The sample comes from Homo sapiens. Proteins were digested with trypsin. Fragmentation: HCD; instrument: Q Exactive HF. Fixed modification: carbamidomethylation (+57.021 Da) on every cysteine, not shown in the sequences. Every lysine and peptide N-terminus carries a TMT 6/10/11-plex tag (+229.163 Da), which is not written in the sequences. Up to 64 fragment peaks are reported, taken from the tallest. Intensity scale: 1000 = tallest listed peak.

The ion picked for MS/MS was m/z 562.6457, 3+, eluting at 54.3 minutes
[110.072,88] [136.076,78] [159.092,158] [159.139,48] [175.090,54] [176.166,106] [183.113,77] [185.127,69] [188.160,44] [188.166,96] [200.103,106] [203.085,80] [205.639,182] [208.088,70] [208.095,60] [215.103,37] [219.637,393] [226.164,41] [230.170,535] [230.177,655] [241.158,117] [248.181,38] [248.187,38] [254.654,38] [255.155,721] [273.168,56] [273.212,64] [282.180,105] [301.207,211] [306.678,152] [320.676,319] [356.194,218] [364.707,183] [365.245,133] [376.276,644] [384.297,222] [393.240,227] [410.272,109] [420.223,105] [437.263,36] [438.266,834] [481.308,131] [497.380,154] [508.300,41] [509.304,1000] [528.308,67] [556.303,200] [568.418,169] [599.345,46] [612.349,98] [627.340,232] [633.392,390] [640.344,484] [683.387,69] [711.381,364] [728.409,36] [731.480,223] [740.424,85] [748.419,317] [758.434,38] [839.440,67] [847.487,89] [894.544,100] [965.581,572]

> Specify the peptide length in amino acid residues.
11 amino acid residues.

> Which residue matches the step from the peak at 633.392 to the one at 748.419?
The difference is 115.027, which corresponds to aspartate (D), residue mass 115.027.

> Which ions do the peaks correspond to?
376.276: y_1 +K
633.392: y_3 +AW
748.419: y_4 +D
847.487: y_5 +V
301.207: b_1 +A
438.266: b_2 +H
219.637: b_2^2
509.304: b_3 +A
255.155: b_3^2
640.344: b_4 +M
320.676: b_4^2
711.381: b_5 +A
356.194: b_5^2
839.440: b_6 +Q
420.223: b_6^2
273.168: y_2-17^2
273.212: a_1
410.272: a_2
481.308: a_3
612.349: a_4
683.387: a_5
175.090: int. AM-28
200.103: int. AQ
203.085: int. AM
215.103: int. VD
110.072: imm(H)
159.092: imm(W)
230.170: tag ion

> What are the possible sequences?
1. AHAMAQVDAWK (99%)

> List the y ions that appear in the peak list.
y1, y3, y4 and y5.